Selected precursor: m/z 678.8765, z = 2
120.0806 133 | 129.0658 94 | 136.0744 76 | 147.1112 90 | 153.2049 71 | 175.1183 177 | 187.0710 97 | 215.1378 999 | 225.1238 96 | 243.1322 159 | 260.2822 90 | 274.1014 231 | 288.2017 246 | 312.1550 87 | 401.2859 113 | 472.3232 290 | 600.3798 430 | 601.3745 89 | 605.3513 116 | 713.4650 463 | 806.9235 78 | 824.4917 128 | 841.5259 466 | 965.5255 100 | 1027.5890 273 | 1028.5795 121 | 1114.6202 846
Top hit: EISGEQLQAILR
Match confidence: 0.99
Calculated monoisotopic mass: 1355.7409 Da
Backbone bonds with an ion: 9 of 11
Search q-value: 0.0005
Protein: Microtubule-associated protein futsch (maph-1.3, Q18494)
Residues: 794-805
Organism: Caenorhabditis elegans
Observed mass: 1355.738 Da
Peaks accounted for:
175.1183,y1
288.2017,y2
401.2859,y3
472.3232,y4
600.3798,y5
713.4650,y6
841.5259,y7
1027.5890,y9
1114.6202,y10
243.1322,b2
824.4917,y7-NH3
605.3513,y11-H2O 2+
225.1238,b2-H2O
312.1550,b3-H2O
215.1378,a2
187.0710,internal-GE
274.1014,internal-SGE

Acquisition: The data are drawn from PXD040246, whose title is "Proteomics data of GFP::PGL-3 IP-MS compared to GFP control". Biological source: Caenorhabditis elegans. Sample conditions: material: embryos; treatment: heat stress (26 °C); extract: GFP-Trap immunoprecipitation. Digest: trypsin. Tandem mass spectra were obtained on Orbitrap Exploris 480 by means of HCD fragmentation.